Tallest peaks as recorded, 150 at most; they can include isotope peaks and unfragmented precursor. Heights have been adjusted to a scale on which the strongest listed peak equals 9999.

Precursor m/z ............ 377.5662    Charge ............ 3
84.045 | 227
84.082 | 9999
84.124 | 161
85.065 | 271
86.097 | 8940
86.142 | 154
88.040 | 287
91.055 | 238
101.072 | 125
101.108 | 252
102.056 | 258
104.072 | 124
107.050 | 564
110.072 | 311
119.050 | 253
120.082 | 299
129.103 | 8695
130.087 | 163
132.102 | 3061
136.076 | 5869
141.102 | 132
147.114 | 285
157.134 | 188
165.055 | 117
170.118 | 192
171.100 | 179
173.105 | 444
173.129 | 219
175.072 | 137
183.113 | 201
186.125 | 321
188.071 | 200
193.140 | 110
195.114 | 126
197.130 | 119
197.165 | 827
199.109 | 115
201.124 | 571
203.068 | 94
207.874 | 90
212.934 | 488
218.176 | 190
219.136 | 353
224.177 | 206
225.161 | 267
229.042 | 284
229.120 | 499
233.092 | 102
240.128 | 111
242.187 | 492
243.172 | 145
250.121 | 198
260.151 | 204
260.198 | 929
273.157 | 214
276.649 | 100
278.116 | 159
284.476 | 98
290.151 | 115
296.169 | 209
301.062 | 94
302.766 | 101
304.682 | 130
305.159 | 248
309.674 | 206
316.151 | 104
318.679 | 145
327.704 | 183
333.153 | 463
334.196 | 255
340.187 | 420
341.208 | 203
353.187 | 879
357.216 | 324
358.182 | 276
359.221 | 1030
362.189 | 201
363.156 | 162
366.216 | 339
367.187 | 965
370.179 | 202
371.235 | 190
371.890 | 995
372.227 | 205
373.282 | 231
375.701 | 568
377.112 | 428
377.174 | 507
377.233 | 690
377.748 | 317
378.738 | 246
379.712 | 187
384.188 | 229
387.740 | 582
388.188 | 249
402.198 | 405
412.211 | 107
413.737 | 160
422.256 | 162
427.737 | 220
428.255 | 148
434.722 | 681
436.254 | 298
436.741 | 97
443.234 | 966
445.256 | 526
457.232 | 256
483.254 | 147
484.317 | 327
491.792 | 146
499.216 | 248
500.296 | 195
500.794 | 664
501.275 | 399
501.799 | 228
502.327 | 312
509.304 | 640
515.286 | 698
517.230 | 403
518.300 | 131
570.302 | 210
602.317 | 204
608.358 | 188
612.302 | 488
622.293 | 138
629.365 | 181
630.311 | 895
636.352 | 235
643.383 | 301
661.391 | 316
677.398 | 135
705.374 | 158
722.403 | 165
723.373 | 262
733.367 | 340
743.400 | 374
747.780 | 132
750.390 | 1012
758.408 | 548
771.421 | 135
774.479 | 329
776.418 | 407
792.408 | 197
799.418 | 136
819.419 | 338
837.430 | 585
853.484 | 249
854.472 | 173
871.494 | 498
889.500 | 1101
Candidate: KLDSGKELKI
Confidence in the match: high
Mods: none
Molecular formula: C50H91N13O16
Monoisotopic mass: 1129.6707 Da
Precursor error: +5.4 ppm
Bond coverage: 7 of 9
Measured neutral mass: 1129.677 Da
Explained peaks: 84.045 is imm(E-18) | 84.082 is imm(K-17) | 86.097 is imm(L/I) | 88.040 is imm(D) | 101.108 is a1 | 102.056 is imm(E) | 132.102 is y1 | 224.177 is b2-18 | 225.161 is b2-17 | 242.187 is b2 | 243.172 is y2-17 | 260.198 is y2 | 273.157 is internal SGK | 316.151 is internal LDS | 340.187 is b3-17 | 357.216 is b3 | 371.890 is parent-17(3+) | 372.227 is parent-17(3+) M+1 | 373.282 is y3 | 379.712 is b7(2+) | 387.740 is y7(2+) | 402.198 is internal SGKE | 427.737 is b8-17(2+) | 428.255 is internal GKEL | 436.254 is b8(2+) | 436.741 is y8-17(2+) | 445.256 is y8(2+) | 483.254 is b5-18 | 484.317 is y4-18 | 491.792 is b9-17(2+) | 500.296 is b9(2+) | 501.275 is b5 | 502.327 is y4 | 629.365 is b6 | 758.408 is b7 | 774.479 is y7 | 853.484 is b8-18 | 854.472 is b8-17 | 871.494 is b8 | 889.500 is y8

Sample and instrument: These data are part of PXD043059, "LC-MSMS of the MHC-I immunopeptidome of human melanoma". Species of origin: Homo sapiens. The analysis was done without digesting the sample with a protease. Instrument for these spectra: orbitrap.